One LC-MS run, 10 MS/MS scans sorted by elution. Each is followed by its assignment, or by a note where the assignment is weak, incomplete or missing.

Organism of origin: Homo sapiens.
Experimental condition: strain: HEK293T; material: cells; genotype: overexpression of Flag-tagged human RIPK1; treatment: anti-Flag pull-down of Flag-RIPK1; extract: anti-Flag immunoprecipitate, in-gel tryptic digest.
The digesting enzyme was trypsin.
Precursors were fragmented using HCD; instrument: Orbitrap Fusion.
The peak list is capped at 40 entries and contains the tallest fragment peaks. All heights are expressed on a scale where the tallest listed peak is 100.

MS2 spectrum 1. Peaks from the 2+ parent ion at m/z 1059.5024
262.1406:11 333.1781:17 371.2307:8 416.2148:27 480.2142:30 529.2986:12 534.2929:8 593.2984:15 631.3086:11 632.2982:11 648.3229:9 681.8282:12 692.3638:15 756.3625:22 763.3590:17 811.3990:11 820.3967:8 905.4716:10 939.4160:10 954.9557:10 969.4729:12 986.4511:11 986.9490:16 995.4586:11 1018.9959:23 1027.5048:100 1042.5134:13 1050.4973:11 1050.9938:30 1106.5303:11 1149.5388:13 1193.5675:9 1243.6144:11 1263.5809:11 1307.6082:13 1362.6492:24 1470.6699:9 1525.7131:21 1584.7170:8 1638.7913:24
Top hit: KLEYNYNSHNVYIM(+15.99)ADK
Conf.: 99%
Competing matches: nothing close
Modifications: oxidation on M14
Error: +0.7 ppm
Intensity explained: 89%
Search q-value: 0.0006
Protein's organism: Aequorea victoria
Ions assigned:
262.1406 11 y_2
333.1781 17 y_3
371.2307 8 b_3
416.2148 27 y_4-CH4SO
480.2142 30 y_4
529.2986 12 y_5-CH4SO
534.2929 8 b_4
593.2984 15 y_5
631.3086 11 b_5-NH3
632.2982 11 b_10++
648.3229 9 ?
681.8282 12 b_11++
692.3638 15 y_6-CH4SO
756.3625 22 y_6
763.3590 17 b_12++
811.3990 11 b_6
820.3967 8 ?
905.4716 10 y_8-CH4SO
939.4160 10 ?
954.9557 10 ?
969.4729 12 y_8
986.4511 11 b_16++
986.9490 16 y_16-NH3++
995.4586 11 y_16++
1018.9959 23 ?
1027.5048 100 parent-CH4SO++
1042.5134 13 ?
1050.4973 11 parent-H2O++
1050.9938 30 parent-NH3++
1106.5303 11 y_9
1149.5388 13 b_9
1193.5675 9 y_10
1243.6144 11 y_11-CH4SO
1263.5809 11 b_10
1307.6082 13 y_11
1362.6492 24 b_11
1470.6699 9 y_12
1525.7131 21 b_12
1584.7170 8 y_13
1638.7913 24 b_13

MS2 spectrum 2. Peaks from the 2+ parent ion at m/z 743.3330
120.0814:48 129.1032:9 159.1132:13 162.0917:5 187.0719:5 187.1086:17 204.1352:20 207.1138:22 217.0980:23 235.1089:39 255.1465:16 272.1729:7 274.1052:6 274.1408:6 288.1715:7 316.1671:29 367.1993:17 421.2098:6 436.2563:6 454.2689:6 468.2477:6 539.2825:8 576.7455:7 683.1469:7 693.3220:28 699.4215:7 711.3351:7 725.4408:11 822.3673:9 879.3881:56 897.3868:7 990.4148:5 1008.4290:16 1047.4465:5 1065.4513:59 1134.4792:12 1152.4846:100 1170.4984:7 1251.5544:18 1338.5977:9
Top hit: FSVSGEGEGD(-18.01)ATYGK
Conf.: 65%
Competing matches: FSVSGEGE(-18.01)GDATYGK (confidence 25%)
Localization is not certain.
Protein's organism: Aequorea victoria
Ions assigned under the best match:
120.0814 48 imm. F
129.1032 9 y_1-H2O
159.1132 13 ?
162.0917 5 ?
187.0719 5 internal GE
187.1086 17 y_2-NH3
204.1352 20 y_2
207.1138 22 a_2
217.0980 23 b_2-H2O
235.1089 39 b_2
255.1465 16 ?
272.1729 7 ?
274.1052 6 internal SGE
274.1408 6 internal SVS
288.1715 7 ?
316.1671 29 b_3-H2O
367.1993 17 y_3
421.2098 6 b_4
436.2563 6 ?
454.2689 6 ?
468.2477 6 y_4
539.2825 8 y_5
576.7455 7 y_12++
683.1469 7 ?
693.3220 28 y_7
699.4215 7 ?
711.3351 7 ?
725.4408 11 ?
822.3673 9 y_8
879.3881 56 y_9
897.3868 7 ?
990.4148 5 y_10-H2O
1008.4290 16 y_10
1047.4465 5 y_11-H2O
1065.4513 59 y_11
1134.4792 12 y_12-H2O
1152.4846 100 y_12
1170.4984 7 ?
1251.5544 18 y_13
1338.5977 9 y_14

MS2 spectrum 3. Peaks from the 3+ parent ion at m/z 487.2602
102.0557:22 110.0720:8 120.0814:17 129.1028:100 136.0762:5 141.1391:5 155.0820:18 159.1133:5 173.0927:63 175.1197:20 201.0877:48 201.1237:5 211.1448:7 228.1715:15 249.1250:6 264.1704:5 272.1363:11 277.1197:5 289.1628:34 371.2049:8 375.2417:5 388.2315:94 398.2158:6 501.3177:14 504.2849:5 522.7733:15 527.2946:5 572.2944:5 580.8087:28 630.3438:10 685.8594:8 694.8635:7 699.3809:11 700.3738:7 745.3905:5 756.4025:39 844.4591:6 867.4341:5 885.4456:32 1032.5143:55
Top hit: AEVKFEGD(-18.01)TLVNR
Conf.: 55%
Competing matches: AEVKFEGDT(-18.01)LVNR (confidence 35%)
Localization is not certain.
Protein's organism: Aequorea victoria
Ions assigned under the best match:
102.0557 22 imm. E
110.0720 8 ?
120.0814 17 imm. F
129.1028 100 ?
136.0762 5 ?
141.1391 5 ?
155.0820 18 ?
159.1133 5 ?
173.0927 63 a_2
175.1197 20 y_1
201.0877 48 b_2
201.1237 5 ?
211.1448 7 ?
228.1715 15 internal VK
249.1250 6 internal FE-CO
264.1704 5 ?
272.1363 11 y_2-NH3
277.1197 5 internal FE
289.1628 34 y_2
371.2049 8 y_3-NH3
375.2417 5 internal VKF
388.2315 94 y_3
398.2158 6 ?
501.3177 14 y_4
504.2849 5 internal EVKF
522.7733 15 ?
527.2946 5 ?
572.2944 5 y_10-NH3++
580.8087 28 y_10++
630.3438 10 y_11++
685.8594 8 y_12-H2O++
694.8635 7 y_12++
699.3809 11 y_6
700.3738 7 ?
745.3905 5 ?
756.4025 39 y_7
844.4591 6 ?
867.4341 5 y_8-H2O
885.4456 32 y_8
1032.5143 55 y_9

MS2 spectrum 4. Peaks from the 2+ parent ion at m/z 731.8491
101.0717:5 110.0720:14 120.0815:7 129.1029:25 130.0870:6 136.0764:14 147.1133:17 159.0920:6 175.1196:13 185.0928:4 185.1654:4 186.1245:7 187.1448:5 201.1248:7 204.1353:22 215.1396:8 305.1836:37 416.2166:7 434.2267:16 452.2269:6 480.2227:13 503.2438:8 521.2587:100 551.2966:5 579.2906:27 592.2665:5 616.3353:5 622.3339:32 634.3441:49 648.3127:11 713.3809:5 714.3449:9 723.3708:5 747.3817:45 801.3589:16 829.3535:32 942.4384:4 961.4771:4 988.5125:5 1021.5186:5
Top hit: DLNHVC(+47.98)VISETGK
Conf.: 90%
Competing matches: nothing close
Modifications: trioxidation on C6
Error: +4.6 ppm
Intensity explained: 69%
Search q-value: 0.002
Protein's organism: Homo sapiens
Ions assigned:
101.0717 5 ?
110.0720 14 imm. H
120.0815 7 ?
129.1029 25 y_1-H2O
130.0870 6 y_1-NH3
136.0764 14 ?
147.1133 17 y_1
159.0920 6 ?
175.1196 13 ?
185.0928 4 ?
185.1654 4 ?
186.1245 7 y_2-H2O
187.1448 5 ?
201.1248 7 a_2
204.1353 22 y_2
215.1396 8 ?
305.1836 37 y_3
416.2166 7 y_4-H2O
434.2267 16 y_4
452.2269 6 a_4
480.2227 13 b_4
503.2438 8 y_5-H2O
521.2587 100 y_5
551.2966 5 a_5
579.2906 27 b_5
592.2665 5 ?
616.3353 5 y_6-H2O
622.3339 32 ?
634.3441 49 y_6
648.3127 11 ?
713.3809 5 ?
714.3449 9 ?
723.3708 5 ?
747.3817 45 ?
801.3589 16 a_7
829.3535 32 b_7
942.4384 4 b_8
961.4771 4 ?
988.5125 5 ?
1021.5186 5 ?

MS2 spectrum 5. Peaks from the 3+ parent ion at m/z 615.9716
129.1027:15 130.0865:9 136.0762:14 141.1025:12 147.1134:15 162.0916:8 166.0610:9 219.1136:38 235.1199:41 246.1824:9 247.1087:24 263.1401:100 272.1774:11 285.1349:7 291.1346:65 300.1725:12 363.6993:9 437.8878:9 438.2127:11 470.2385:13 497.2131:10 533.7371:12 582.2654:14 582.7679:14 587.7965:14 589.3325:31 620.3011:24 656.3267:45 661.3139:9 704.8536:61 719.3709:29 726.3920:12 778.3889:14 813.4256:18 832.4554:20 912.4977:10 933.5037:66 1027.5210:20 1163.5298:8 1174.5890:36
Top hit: STKHW(+31.99)FSIYQM(+15.99)LEK
Conf.: 35%
Competing matches: nothing close
Ions assigned:
129.1027 15 y_1-H2O
130.0865 9 y_1-NH3
136.0762 14 imm. Y
141.1025 12 ?
147.1134 15 y_1
162.0916 8 ?
166.0610 9 ?
219.1136 38 b_4-NH3++
235.1199 41 ?
246.1824 9 ?
247.1087 24 ?
263.1401 100 ?
272.1774 11 ?
285.1349 7 ?
291.1346 65 ?
300.1725 12 ?
363.6993 9 ?
437.8878 9 ?
438.2127 11 ?
470.2385 13 ?
497.2131 10 ?
533.7371 12 ?
582.2654 14 ?
582.7679 14 b_9-H2O++
587.7965 14 y_9++
589.3325 31 ?
620.3011 24 ?
656.3267 45 ?
661.3139 9 ?
704.8536 61 ?
719.3709 29 ?
726.3920 12 ?
778.3889 14 ?
813.4256 18 ?
832.4554 20 ?
912.4977 10 ?
933.5037 66 ?
1027.5210 20 y_8
1163.5298 8 ?
1174.5890 36 y_9

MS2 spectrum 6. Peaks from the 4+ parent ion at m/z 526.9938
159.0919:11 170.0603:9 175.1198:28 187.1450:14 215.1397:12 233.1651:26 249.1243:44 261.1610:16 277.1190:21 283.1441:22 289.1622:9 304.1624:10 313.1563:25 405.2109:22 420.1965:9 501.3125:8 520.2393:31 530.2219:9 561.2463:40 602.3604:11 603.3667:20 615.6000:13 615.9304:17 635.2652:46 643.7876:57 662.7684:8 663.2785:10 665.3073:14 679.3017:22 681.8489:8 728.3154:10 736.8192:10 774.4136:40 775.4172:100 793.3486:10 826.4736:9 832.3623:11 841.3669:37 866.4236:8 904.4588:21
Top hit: IFYPEIEEVQALDDTER and a calcium ion in place of two protons (+37.947 Da), position not fixed by the fragments
Conf.: 90%
Competing matches: nothing close
Protein's organism: Homo sapiens
Ions assigned:
159.0919 11 ?
170.0603 9 ?
175.1198 28 y_1
187.1450 14 ?
215.1397 12 ?
233.1651 26 a_2
249.1243 44 ?
261.1610 16 b_2
277.1190 21 ?
283.1441 22 ?
289.1622 9 ?
304.1624 10 y_2
313.1563 25 ?
405.2109 22 y_3
420.1965 9 ?
501.3125 8 ?
520.2393 31 y_4
530.2219 9 ?
561.2463 40 ?
602.3604 11 ?
603.3667 20 ?
615.6000 13 ?
615.9304 17 ?
635.2652 46 y_5
643.7876 57 ?
662.7684 8 y_11-H2O++
663.2785 10 ?
665.3073 14 ?
679.3017 22 ?
681.8489 8 ?
728.3154 10 y_12++
736.8192 10 ?
774.4136 40 ?
775.4172 100 ?
793.3486 10 ?
826.4736 9 ?
832.3623 11 y_14-H2O++
841.3669 37 y_14++
866.4236 8 ?
904.4588 21 ?

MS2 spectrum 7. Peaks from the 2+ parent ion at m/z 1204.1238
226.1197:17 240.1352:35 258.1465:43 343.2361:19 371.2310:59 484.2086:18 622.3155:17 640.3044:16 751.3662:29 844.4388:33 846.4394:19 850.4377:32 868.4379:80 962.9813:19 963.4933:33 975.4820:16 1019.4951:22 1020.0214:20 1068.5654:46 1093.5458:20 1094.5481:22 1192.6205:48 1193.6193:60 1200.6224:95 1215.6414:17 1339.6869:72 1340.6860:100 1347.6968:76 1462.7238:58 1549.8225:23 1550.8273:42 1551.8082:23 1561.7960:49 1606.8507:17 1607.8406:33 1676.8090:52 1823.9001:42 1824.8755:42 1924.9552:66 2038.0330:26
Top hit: TLTLC(+71.04)HQPGAVFPLGPQEEVLS
Conf.: 35%
Competing matches: nothing close
Ions assigned:
226.1197 17 internal PGA
240.1352 35 ?
258.1465 43 ?
343.2361 19 ?
371.2310 59 ?
484.2086 18 internal PQEE
622.3155 17 ?
640.3044 16 ?
751.3662 29 ?
844.4388 33 ?
846.4394 19 ?
850.4377 32 b_7-H2O
868.4379 80 b_7
962.9813 19 ?
963.4933 33 ?
975.4820 16 ?
1019.4951 22 ?
1020.0214 20 ?
1068.5654 46 y_10
1093.5458 20 b_10
1094.5481 22 b_10 iso1
1192.6205 48 b_11
1193.6193 60 b_11 iso1
1200.6224 95 ?
1215.6414 17 y_11
1339.6869 72 b_12
1340.6860 100 b_12 iso1
1347.6968 76 ?
1462.7238 58 ?
1549.8225 23 b_14
1550.8273 42 b_14 iso1
1551.8082 23 ?
1561.7960 49 ?
1606.8507 17 b_15
1607.8406 33 ?
1676.8090 52 ?
1823.9001 42 ?
1824.8755 42 ?
1924.9552 66 ?
2038.0330 26 ?

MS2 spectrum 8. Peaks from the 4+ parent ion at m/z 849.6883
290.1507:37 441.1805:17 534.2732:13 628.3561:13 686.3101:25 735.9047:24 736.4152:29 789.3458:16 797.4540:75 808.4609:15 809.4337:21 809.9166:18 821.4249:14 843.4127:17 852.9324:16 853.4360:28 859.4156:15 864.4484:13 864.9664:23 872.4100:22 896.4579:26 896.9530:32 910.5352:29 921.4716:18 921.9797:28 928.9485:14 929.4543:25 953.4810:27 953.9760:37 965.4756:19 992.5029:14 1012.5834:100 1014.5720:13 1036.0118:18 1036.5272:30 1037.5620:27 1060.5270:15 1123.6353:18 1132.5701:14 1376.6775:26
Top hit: AFAMIIDKLEEDINSSM(+15.99)TNSTAASRPPVTLR via the M+1 peak
Conf.: 85%
Competing matches: nothing close
Modifications: oxidation on M17
Intensity explained: 35%
Protein's organism: Homo sapiens
Ions assigned:
290.1507 37 b_3
441.1805 17 ?
534.2732 13 b_5
628.3561 13 y_12++
686.3101 25 ?
735.9047 24 y_14++
736.4152 29 ?
789.3458 16 ?
797.4540 75 ?
808.4609 15 ?
809.4337 21 y_15++
809.9166 18 ?
821.4249 14 ?
843.4127 17 ?
852.9324 16 y_16++
853.4360 28 y_16++ iso1
859.4156 15 ?
864.4484 13 ?
864.9664 23 ?
872.4100 22 ?
896.4579 26 y_17++
896.9530 32 y_17++ iso1
910.5352 29 ?
921.4716 18 y_18-CH4SO++
921.9797 28 y_18-CH4SO++ iso1
928.9485 14 ?
929.4543 25 ?
953.4810 27 y_18++
953.9760 37 y_18++ iso1
965.4756 19 ?
992.5029 14 ?
1012.5834 100 ?
1014.5720 13 ?
1036.0118 18 ?
1036.5272 30 ?
1037.5620 27 ?
1060.5270 15 ?
1123.6353 18 ?
1132.5701 14 ?
1376.6775 26 b_12

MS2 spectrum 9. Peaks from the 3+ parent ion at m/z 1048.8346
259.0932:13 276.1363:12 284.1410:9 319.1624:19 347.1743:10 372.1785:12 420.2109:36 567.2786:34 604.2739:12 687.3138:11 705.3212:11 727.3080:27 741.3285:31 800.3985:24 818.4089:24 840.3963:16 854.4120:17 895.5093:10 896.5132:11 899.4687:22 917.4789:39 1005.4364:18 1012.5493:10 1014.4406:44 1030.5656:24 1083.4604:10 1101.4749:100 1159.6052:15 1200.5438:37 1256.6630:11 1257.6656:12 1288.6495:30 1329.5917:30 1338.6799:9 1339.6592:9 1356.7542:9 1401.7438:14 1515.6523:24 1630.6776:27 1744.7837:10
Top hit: AFGAAGETIVIEELLDGEEVSC(+57.02)LC(+71.04)FTDGK
Conf.: 90%
Competing matches: nothing close
Modifications: carbamidomethylation on C22 and propionamide on C24
Error: +4.5 ppm
Intensity explained: 83%
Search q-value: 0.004
Protein's organism: Homo sapiens
Ions assigned:
259.0932 13 internal EE
276.1363 12 b_3
284.1410 9 y_5++
319.1624 19 y_3
347.1743 10 b_4
372.1785 12 internal IEE
420.2109 36 y_4
567.2786 34 y_5
604.2739 12 b_7
687.3138 11 b_8-H2O
705.3212 11 b_8
727.3080 27 ?
741.3285 31 y_6
800.3985 24 b_9-H2O
818.4089 24 b_9
840.3963 16 ?
854.4120 17 y_7
895.5093 10 ?
896.5132 11 ?
899.4687 22 b_10-H2O
917.4789 39 b_10
1005.4364 18 ?
1012.5493 10 b_11-H2O
1014.4406 44 y_8
1030.5656 24 b_11
1083.4604 10 y_9-H2O
1101.4749 100 y_9
1159.6052 15 b_12
1200.5438 37 y_10
1256.6630 11 ?
1257.6656 12 ?
1288.6495 30 b_13
1329.5917 30 y_11
1338.6799 9 ?
1339.6592 9 ?
1356.7542 9 ?
1401.7438 14 b_14
1515.6523 24 y_13
1630.6776 27 y_14
1744.7837 10 ?

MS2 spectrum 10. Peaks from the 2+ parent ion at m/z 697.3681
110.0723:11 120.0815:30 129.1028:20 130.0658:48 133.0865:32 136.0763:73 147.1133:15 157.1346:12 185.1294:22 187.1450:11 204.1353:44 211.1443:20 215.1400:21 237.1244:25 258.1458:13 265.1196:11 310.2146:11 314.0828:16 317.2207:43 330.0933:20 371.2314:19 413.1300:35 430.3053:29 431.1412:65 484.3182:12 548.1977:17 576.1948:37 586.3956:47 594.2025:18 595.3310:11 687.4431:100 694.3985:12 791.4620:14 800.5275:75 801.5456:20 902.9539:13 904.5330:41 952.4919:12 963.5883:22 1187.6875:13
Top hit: C(+39.99)WTYLTGVILGK
Conf.: 75%
Competing matches: nothing close
Ions assigned:
110.0723 11 ?
120.0815 30 ?
129.1028 20 y_1-H2O
130.0658 48 ?
133.0865 32 ?
136.0763 73 imm. Y
147.1133 15 y_1
157.1346 12 ?
185.1294 22 ?
187.1450 11 internal LT-CO
204.1353 44 y_2
211.1443 20 ?
215.1400 21 internal LT
237.1244 25 internal TY-CO
258.1458 13 internal TGV
265.1196 11 internal TY
310.2146 11 ?
314.0828 16 ?
317.2207 43 y_3
330.0933 20 b_2
371.2314 19 internal LTGV
413.1300 35 b_3-H2O
430.3053 29 y_4
431.1412 65 b_3
484.3182 12 ?
548.1977 17 ?
576.1948 37 b_4-H2O
586.3956 47 y_6
594.2025 18 b_4
595.3310 11 ?
687.4431 100 y_7
694.3985 12 ?
791.4620 14 ?
800.5275 75 y_8
801.5456 20 ?
902.9539 13 ?
904.5330 41 ?
952.4919 12 ?
963.5883 22 y_9
1187.6875 13 ?